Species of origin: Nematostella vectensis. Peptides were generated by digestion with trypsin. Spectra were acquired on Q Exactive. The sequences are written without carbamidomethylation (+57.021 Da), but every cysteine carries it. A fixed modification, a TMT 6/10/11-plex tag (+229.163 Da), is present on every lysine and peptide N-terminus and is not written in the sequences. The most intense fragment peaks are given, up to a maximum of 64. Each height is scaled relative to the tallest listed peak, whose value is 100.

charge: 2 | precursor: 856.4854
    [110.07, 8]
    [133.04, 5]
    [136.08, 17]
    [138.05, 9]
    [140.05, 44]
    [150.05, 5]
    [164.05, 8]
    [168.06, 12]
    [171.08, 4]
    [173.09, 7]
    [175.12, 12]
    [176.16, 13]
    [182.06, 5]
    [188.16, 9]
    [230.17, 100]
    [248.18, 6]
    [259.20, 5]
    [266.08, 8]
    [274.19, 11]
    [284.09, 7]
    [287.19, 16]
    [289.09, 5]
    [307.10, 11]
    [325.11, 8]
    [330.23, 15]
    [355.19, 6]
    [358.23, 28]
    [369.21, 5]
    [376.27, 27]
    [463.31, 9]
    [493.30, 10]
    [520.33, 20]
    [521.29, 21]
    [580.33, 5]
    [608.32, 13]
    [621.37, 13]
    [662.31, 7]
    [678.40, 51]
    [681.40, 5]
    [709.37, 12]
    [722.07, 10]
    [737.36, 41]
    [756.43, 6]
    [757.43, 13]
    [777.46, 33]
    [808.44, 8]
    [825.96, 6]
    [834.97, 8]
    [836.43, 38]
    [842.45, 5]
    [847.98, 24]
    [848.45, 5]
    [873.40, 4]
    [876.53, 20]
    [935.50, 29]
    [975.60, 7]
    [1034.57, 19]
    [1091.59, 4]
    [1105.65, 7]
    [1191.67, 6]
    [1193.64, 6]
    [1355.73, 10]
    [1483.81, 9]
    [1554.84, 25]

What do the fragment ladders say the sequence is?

Neutral mass 1710.956 Da (precursor m/z 856.4854, 2+).

y series, read from the C-terminus, starting from water plus a proton (19.018):
y1 376.27: +357.25 = K(+229.16)
y2 463.31: +87.04 = S
y3 520.33: +57.02 = G
y4 621.37: +101.04 = T
y5 678.40: +57.03 = G
y6 777.46: +99.06 = V
y7 876.53: +99.07 = V
y8 975.60: +99.07 = V
y10 1191.67: +216.07 = a gap (could be D + T, or E + S, in either order)
What remains between the final y ion and the whole peptide (MH+)? 520.29 = a gap (could be Q + Y, after taking off the terminal +229.16, in either order)

b ions read from the N-terminal end; the starting point is a proton (1.007):
b1 287.19: +286.18 = G with the terminal +229.16
b2 358.23: +71.04 = A
b3 521.29: +163.06 = Y
b4 608.32: +87.03 = S
b5 737.36: +129.04 = E
b6 836.43: +99.07 = V
b7 935.50: +99.07 = V
b8 1034.57: +99.07 = V
b9 1091.59: +57.02 = G

Peptide match GAYSEVVVGTGSK; calc. mass 1710.956 Da.

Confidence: 0.99
Peak annotations: {"136.08": "immonium Y", "230.17": "tag ion", "259.20": "a1", "287.19": "b1", "330.23": "a2", "358.23": "b2", "376.27": "y1", "463.31": "y2", "493.30": "a3", "520.33": "y3", "521.29": "b3", "580.33": "a4", "608.32": "b4", "621.37": "y4", "678.40": "y5", "709.37": "a5", "737.36": "b5", "777.46": "y6", "808.44": "a6", "836.43": "b6", "876.53": "y7", "935.50": "b7", "975.60": "y8", "1034.57": "b8", "1091.59": "b9", "1191.67": "y10"}